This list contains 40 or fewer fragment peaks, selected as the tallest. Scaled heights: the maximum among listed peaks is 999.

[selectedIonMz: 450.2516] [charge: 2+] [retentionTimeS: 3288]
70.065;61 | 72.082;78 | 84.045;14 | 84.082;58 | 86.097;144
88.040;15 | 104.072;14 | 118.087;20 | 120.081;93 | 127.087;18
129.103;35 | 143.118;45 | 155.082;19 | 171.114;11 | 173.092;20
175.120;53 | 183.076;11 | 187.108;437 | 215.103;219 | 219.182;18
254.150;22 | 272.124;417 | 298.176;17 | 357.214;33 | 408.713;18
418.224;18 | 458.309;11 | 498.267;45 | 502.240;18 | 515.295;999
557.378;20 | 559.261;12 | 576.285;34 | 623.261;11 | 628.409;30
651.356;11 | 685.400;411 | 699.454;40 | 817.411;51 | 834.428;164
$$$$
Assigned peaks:
- y1+ +R, 175.120
- y5+, 515.295
- y7+ +GL, 685.400
- b2+ +DV, 215.103
- b3+ +G, 272.124
- y5-NH3+, 498.267
- a1+, 88.040
- a2+, 187.108
- internal PG-CO, 127.087
- internal GL-CO, 143.118
- internal PG, 155.082
- internal GL, 171.114
- internal PGV, 254.150
- imm. P, 70.065
- imm. V, 72.082
- imm. L/I, 86.097
Suggested sequence: DVGLPGVSR, 95%
Formula: C38H66N12O13 | Precursor error: +1.6 ppm | Bond coverage: 4 of 8 | Protein: Nucleolar protein 14 (NOP14, P78316) | Residues: 51-59 | Protein's organism: Homo sapiens

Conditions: Sample from Homo sapiens. Recorded for this sample: extract: MHC class I immunoprecipitated peptides. These peptides were analyzed without prior protease digestion. Measured on orbitrap.